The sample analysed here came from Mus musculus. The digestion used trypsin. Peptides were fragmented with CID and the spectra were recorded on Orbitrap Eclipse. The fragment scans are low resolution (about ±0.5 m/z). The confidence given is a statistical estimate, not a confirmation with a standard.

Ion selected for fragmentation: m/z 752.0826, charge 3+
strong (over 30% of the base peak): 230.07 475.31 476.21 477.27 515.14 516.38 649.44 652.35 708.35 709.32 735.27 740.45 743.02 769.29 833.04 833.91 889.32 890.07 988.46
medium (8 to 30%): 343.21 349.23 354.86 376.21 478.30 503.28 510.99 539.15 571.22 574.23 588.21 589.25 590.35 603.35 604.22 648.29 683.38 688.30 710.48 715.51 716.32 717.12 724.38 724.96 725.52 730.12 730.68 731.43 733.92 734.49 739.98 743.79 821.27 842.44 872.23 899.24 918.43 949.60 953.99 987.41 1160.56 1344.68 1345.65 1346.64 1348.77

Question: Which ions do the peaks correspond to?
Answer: b4(2+) = 354.86, y1 = 376.21, b6(2+) = 475.31, y2 = 477.27, y2 M+1 = 478.30, b7(2+) = 510.99, b8(2+) = 539.15, b3 = 571.22, y9(2+) = 589.25, b9(2+) = 603.35, b11(2+) = 683.38, b4 = 708.35, y12(2+) = 717.12, b12-H2O(2+) = 731.43, b12(2+) = 740.45, b5 = 821.27, y14(2+) = 842.44, y6 or b15(2+) = 889.32, b6 = 949.60, y9-NH3 = 1160.56

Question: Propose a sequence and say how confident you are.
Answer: (tmt)-EIVHIQAGQCGNQIGTK(tmt) [very strong, 98%]

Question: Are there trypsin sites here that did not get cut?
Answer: Missed sites: 0.

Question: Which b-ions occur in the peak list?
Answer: b3, b4, b5, b6, b7, b8, b9, b11 and b12.

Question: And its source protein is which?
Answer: Tubulin beta-6 chain (Tubb6, Q922F4), residues 3 to 19.

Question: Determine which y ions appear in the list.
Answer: y1, y2, y9, y12 and y14.